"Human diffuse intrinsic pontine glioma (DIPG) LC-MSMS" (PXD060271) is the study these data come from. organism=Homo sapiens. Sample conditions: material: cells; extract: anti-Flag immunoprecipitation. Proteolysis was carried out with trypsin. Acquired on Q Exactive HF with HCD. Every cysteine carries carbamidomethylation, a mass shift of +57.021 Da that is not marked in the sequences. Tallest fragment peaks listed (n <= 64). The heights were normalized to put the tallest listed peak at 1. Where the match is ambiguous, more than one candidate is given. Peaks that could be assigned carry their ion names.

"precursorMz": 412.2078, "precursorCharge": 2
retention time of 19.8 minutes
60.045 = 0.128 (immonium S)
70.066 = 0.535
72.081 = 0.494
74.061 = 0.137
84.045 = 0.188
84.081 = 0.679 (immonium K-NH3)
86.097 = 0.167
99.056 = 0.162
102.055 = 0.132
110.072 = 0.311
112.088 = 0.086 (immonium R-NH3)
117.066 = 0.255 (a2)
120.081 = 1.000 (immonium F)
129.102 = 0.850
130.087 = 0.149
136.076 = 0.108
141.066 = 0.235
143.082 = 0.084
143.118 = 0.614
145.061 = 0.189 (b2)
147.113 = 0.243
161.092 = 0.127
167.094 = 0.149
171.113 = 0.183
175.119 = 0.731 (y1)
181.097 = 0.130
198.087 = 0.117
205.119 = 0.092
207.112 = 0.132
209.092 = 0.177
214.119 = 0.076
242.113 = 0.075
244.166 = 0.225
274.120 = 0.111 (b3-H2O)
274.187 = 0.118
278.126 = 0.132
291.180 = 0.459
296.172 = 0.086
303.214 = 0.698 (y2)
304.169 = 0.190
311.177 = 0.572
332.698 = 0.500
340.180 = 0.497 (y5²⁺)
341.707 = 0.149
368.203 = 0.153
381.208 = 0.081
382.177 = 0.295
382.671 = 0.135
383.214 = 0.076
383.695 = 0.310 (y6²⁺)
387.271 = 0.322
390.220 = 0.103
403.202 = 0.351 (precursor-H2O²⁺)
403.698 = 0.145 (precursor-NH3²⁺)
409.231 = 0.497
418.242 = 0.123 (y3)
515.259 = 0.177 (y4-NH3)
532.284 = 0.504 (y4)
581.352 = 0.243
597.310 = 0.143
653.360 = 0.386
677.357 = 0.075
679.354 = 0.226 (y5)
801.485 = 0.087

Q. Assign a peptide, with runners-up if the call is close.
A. GSFNDKR, very strong, 99%